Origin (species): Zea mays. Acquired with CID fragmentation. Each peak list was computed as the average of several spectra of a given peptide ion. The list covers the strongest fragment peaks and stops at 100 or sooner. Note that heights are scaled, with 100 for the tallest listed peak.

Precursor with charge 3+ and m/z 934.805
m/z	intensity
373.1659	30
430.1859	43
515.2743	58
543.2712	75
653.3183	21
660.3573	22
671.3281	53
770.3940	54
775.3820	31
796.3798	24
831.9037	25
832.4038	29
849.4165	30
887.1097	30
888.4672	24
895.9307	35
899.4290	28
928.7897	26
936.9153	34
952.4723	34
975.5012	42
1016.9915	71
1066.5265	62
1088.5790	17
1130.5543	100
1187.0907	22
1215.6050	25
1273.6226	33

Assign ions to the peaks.
660.3573	y5
775.3820	y6
888.4672	y7
975.5012	y8
1088.5790	y9
796.3798	y14++
831.9037	y15++
895.9307	y16++
952.4723	y17++
1016.9915	y18++
1066.5265	y19++
1130.5543	y20++
1187.0907	y21++
1215.6050	y22++
373.1659	b4
430.1859	b5
543.2712	b6
671.3281	b7
770.3940	b8
899.4290	b9
653.3183	b7-H2O
515.2743	a6
928.7897	precursor-H2O+++
832.4038	y15++ isotope

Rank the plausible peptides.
{"SGLN[Deamidated]GIQVELQATDASEISLDEIKDR": "99%"}

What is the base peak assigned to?
That peak, m/z 1130.5543, is y20++: the last 20 residues (QVELQATDASEISLDEIKDR), charge 2+.

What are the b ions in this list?
b4, b5, b6, b7, b8 and b9.

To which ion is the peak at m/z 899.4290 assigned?
The peak at m/z 899.4290 belongs to b9, i.e. the first 9 residues (SGLNGIQVE), charge 1+.